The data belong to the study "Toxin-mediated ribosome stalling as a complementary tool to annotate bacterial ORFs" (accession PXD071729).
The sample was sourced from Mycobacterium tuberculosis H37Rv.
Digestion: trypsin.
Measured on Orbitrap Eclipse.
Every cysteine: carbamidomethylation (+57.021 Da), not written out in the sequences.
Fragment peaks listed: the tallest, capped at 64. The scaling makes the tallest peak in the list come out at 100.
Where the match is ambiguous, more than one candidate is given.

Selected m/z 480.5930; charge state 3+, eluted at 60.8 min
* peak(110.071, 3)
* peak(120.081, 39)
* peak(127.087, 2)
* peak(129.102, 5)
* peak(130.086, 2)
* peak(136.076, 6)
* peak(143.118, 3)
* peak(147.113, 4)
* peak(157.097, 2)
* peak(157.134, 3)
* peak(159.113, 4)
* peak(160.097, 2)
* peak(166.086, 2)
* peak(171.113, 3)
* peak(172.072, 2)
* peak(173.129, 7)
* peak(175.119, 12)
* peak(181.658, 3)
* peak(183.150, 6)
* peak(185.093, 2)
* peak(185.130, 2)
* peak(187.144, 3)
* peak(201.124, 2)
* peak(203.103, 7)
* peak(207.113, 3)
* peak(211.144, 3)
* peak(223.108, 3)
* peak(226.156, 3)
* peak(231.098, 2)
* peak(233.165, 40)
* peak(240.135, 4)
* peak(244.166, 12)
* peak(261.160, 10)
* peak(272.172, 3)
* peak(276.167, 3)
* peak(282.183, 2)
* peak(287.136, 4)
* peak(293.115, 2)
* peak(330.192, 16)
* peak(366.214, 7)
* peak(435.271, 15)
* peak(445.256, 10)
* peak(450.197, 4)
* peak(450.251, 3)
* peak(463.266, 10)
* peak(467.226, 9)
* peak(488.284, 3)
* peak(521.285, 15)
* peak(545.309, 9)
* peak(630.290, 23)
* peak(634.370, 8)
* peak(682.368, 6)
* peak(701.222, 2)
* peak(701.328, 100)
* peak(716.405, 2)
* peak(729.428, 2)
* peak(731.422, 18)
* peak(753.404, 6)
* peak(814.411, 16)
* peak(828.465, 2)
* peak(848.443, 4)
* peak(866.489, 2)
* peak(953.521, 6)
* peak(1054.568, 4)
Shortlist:
* LGNTTSLAHGPFPK (very strong)
PTMs: none | Chemical formula: C65H102N18O19 | Mass error: +0.2 ppm | From protein: Leucine--tRNA ligase (leuS, P9WFV1) | Observed mass: 1438.757 Da | Order not shown by the fragments: L1-G2, N3-T4, P11-F12
Labelled peaks: 147.11 [y1]; 244.17 [y2]; 488.28 [y4]; 545.31 [y5]; 682.37 [y6]; 753.40 [y7]; 866.49 [y8]; 953.52 [y9]; 1054.57 [y10]; 171.11 [b2]; 129.10 [y1-H2O]; 130.09 [y1-NH3]; 226.16 [y2-H2O]; 143.12 [a2]; 110.07 [H immonium]; 120.08 [F immonium]
Likely co-fragmented peptide: FLAYYER/2 at m/z 481.24, with 175.12 [y1]; 261.16 [b2]; 467.23 [y3]; 630.29 [y4]; 701.33 [y5]; 814.41 [y6]